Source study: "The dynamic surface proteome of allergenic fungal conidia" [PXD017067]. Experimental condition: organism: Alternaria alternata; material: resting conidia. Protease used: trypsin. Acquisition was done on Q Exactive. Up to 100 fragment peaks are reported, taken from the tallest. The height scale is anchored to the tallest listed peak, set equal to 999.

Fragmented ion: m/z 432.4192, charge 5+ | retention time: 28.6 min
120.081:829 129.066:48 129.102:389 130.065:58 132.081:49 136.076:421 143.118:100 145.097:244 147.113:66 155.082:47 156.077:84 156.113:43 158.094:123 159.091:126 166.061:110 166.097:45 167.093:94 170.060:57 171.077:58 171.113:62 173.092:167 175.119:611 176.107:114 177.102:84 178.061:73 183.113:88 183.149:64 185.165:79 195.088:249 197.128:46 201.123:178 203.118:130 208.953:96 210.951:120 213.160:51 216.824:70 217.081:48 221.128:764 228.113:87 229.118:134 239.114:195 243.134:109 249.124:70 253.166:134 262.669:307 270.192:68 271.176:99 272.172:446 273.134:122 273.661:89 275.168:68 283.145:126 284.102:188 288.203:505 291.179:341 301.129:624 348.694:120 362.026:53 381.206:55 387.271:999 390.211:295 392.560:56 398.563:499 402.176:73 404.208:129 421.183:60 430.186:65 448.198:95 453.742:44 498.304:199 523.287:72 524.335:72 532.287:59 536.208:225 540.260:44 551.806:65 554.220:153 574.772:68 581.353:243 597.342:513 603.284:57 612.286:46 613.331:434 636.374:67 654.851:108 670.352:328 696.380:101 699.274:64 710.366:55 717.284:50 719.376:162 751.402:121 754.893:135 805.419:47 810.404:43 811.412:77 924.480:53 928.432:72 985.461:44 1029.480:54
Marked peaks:
mz,ion
175.119,y1
288.203,y2
387.271,y3
524.335,y4
262.669,y4 2+
581.353,y5
291.179,y5 2+
696.380,y6
348.694,y6 2+
811.412,y7
597.342,y10 2+
398.563,y10 3+
654.851,y11 2+
719.376,y12 2+
754.893,y13 2+
805.419,y14 2+
249.124,b2
158.094,y1-NH3
270.192,y2-H2O
271.176,y2-NH3
453.742,y8-H2O 2+
532.287,y9-NH3 2+
710.366,y12-H2O 2+
221.128,a2
145.097,int(TA-CO)
155.082,int(TA-H2O)
167.093,int(GH-CO)
173.092,int(TA)
185.165,int(VL-CO)
195.088,int(GH)
201.123,int(DI-CO)
213.160,int(VL)
229.118,int(DI)
239.114,int(HT)
273.134,int(YH-CO)
301.129,int(YH)
402.176,int(YHT)
448.198,int(FYH)
498.304,int(DIRI)
120.081,imm. F
136.076,imm. Y
ID: TFYHTAEDIRIDDGHVLR
Assignment confidence: firm, 99%
Alternative assignments: none close
PTMs: none
Monoisotopic mass: 2157.0603 Da
Mass error: -0.3 ppm
Measured neutral mass: 2157.060 Da
Order taken from the database: T1-F2, Y3-H4, I9-I11